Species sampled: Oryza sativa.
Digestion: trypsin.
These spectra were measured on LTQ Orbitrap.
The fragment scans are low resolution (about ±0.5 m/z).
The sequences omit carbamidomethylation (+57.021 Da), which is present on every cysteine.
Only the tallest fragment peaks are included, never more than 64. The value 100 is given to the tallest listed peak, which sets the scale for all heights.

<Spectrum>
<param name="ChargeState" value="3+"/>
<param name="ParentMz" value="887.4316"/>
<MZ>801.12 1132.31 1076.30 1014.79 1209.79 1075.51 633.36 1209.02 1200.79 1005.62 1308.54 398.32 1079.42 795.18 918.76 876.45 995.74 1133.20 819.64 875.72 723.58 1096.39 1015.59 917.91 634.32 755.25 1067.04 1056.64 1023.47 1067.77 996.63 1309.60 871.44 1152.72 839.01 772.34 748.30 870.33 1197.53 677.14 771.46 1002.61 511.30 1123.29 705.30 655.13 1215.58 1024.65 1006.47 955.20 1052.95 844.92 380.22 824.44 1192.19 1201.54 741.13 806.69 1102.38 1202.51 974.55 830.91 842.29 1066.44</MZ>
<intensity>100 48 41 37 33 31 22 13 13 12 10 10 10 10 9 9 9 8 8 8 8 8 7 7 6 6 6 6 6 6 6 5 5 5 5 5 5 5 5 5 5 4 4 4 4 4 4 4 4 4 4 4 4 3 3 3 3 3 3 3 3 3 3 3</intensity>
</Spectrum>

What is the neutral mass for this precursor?
It comes to 2659.273 Da, via (m/z − 1.00728) × 3.

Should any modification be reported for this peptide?
No reportable modification.

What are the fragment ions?
633.36 (y5), 748.30 (y6), 876.45 (y7), 1023.47 (y8), 1152.72 (y9), 1308.54 (y11), 655.13 (y11²⁺), 723.58 (y12²⁺), 995.74 (y17²⁺), 1075.51 (y18²⁺), 1132.31 (y19²⁺), 1200.79 (y20²⁺), 801.12 (y20³⁺), 398.32 (b3), 511.30 (b4), 1102.38 (b9), 1215.58 (b10), 819.64 (b14²⁺), 1014.79 (b17²⁺), 1209.02 (b20²⁺), 1197.53 (b10-H2O), 1005.62 (b17-H2O²⁺ or y8-H2O), 634.32 (y5 M+1), 1024.65 (y8 M+1), 1309.60 (y11 M+1)

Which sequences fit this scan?
1) FLHICSNETIHGVEFKDYPEPK - 99%

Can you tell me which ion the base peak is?
Ion: y20³⁺. m/z: 801.12. Corresponds to the last 20 residues (HICSNETIHGVEFKDYPEPK), charge 3+.